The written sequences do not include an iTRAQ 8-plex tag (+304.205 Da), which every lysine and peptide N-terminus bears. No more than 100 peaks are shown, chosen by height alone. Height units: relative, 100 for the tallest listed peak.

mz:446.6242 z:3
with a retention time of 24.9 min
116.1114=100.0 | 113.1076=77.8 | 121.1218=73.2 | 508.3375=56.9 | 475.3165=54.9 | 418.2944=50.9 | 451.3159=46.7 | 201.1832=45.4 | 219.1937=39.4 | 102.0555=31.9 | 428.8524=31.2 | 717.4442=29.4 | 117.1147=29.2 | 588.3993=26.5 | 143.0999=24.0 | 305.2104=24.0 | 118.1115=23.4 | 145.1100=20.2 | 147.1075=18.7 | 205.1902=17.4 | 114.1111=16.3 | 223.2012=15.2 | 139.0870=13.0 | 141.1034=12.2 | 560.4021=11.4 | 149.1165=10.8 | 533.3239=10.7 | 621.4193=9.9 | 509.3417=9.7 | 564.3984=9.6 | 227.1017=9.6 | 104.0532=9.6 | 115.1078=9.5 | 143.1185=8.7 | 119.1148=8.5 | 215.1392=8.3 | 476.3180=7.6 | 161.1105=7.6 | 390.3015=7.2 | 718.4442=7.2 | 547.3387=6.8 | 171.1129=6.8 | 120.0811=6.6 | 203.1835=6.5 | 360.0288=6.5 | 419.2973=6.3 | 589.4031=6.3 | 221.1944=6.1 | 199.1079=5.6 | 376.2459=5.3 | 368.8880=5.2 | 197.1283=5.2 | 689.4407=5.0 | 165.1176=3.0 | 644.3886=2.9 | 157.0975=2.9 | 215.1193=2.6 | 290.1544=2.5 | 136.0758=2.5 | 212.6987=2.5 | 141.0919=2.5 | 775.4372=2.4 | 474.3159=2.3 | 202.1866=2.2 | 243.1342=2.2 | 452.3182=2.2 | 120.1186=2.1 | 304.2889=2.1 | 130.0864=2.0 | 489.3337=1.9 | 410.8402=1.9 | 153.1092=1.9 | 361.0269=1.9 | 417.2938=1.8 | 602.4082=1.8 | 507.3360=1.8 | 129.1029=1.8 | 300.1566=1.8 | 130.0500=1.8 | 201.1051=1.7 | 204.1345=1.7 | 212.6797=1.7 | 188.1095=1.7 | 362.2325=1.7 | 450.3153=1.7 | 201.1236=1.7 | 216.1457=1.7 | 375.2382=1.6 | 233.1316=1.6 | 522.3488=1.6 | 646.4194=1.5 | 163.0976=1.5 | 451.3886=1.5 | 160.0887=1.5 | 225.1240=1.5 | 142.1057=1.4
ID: LGLELGK
Reliability: 95%
Mods: only the fixed ones | Molecular formula: C47[13C]14H108N14[15N]2O16 | Calculated monoisotopic mass: 1336.8540 Da | Precursor error: -2.4 ppm | Bonds covered: 6 of 6 | Observed mass: 1336.851 Da | Residues whose order the peaks leave open: none
Annotation:
mz,ion
102.0555,imm. E
113.1076,reporter ion
114.1111,reporter ion
115.1078,reporter ion
116.1114,reporter ion
117.1147,reporter ion
118.1115,reporter ion
119.1148,reporter ion
120.1186,reporter ion
121.1218,reporter ion
300.1566,internal GLE
305.2104,tag ion
390.3015,a(1)
418.2944,b(1)
419.2973,b(1) iso1
451.3159,y(1)
452.3182,y(1) iso1
475.3165,b(2)
476.3180,b(2) iso1
508.3375,y(2)
509.3417,y(2) iso1
560.4021,a(3)
588.3993,b(3)
589.4031,b(3) iso1
621.4193,y(3)
717.4442,b(4)
718.4442,b(4) iso1

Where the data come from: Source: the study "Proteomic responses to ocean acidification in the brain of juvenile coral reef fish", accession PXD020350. The sample was taken from Acanthochromis polyacanthus. Sample conditions: material: whole brain; time: juvenile, 5 weeks old; extract: protein, tryptic peptides, SCX fractionated; mixed channels: control and elevated CO2 (short-term, long-term, inter-generational) for sensitive and tolerant parental phenotypes. The peptides result from digestion with trypsin. Data acquired on Q Exactive HF.